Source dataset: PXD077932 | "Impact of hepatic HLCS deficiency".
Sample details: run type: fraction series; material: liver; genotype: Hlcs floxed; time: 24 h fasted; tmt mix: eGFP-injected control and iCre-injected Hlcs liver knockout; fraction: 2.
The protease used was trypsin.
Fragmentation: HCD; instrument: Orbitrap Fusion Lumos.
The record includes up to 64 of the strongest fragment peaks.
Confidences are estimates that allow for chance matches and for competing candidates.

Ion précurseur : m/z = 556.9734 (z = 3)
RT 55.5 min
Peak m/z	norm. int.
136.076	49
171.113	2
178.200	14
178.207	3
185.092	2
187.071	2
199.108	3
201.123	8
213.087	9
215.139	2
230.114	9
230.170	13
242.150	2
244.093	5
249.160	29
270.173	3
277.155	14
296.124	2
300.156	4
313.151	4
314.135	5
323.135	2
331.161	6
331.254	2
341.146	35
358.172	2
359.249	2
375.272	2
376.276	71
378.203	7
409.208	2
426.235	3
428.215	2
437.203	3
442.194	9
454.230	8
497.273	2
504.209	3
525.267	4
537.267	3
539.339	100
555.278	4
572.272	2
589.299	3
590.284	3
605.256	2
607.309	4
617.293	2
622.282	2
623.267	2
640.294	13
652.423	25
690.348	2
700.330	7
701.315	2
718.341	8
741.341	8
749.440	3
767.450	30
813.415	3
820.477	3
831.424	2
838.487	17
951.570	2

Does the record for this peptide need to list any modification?
Yes. Reportable: a TMT 6/10/11-plex tag on K12.

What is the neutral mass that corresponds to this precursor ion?
Subtract 1.00728 from the m/z and multiply the result by 3: 1667.898 Da.

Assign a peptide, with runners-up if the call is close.
#1 YITPDQLADLYK(+229.16)	99%

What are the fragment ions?
136.08 imm. Y | 171.11 int TP-CO | 185.09 int PD-CO | 187.07 int AD | 199.11 int TP | 213.09 int PD | 215.14 int IT | 230.17 intact tag | 242.15 int QL | 244.09 int DQ | 249.16 a2 | 270.17 y2++ | 277.16 b2 | 296.12 int TPD-H2O | 300.16 int LAD | 314.14 int TPD | 341.15 int PDQ | 359.25 y1-NH3 | 376.28 y1 | 378.20 b3 | 428.22 int DQLA | 442.19 int TPDQ | 454.23 int PDQL | 525.27 int PDQLA | 539.34 y2 | 572.27 b5-H2O | 590.28 b5 | 640.29 int PDQLAD | 652.42 y3 | 690.35 a6 | 700.33 b6-H2O | 701.32 b6-NH3 | 718.34 b6 | 749.44 y4-H2O | 767.45 y4 | 813.42 b7-H2O | 820.48 y5-H2O | 831.42 b7 | 838.49 y5 | 951.57 y6